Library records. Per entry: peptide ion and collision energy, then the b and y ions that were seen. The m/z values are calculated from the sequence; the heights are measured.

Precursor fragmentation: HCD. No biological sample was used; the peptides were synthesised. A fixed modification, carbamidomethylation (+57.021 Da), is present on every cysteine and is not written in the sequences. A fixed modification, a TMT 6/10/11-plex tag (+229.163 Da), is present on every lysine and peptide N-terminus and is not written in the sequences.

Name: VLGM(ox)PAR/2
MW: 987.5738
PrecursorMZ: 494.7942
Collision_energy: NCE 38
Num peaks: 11
175.119 100 y1
246.156 1 y2
329.239 58 b1
343.209 19 y3
442.323 24 b2
499.344 61 b3
547.266 4 y5
646.380 33 b4
660.350 7 y6
743.432 1 b5
814.469 3 b6

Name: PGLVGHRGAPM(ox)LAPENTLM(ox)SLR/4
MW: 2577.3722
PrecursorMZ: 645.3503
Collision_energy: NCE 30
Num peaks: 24
175.119 3 y1
358.884 6 b9^3
375.235 2 y3
391.235 9 b10^3
440.247 100 b11^3
477.941 20 b12^3
497.328 2 b3
501.620 5 b13^3
522.270 3 y4
537.822 18 b9^2
538.774 31 y9^2
574.292 2 y10^2
635.354 5 y5
648.682 2 b17^3
659.866 83 b11^2
716.408 35 b12^2
736.402 3 y6
751.927 44 b13^2
850.445 9 y7
864.974 1 b15^2
921.996 1 b16^2
979.488 5 y8
1076.541 72 y9
1147.578 1 y10

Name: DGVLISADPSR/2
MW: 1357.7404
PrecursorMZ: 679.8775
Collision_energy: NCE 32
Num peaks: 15
175.119 9 y1
345.197 6 b1
359.204 100 y3
402.219 3 b2
501.287 11 b3
614.371 14 b4
632.300 2 y6
727.455 11 b5
745.384 2 y7
814.487 4 b6
858.468 3 y8
885.524 3 b7
1000.551 65 b8
1014.558 5 y10
1184.636 1 b10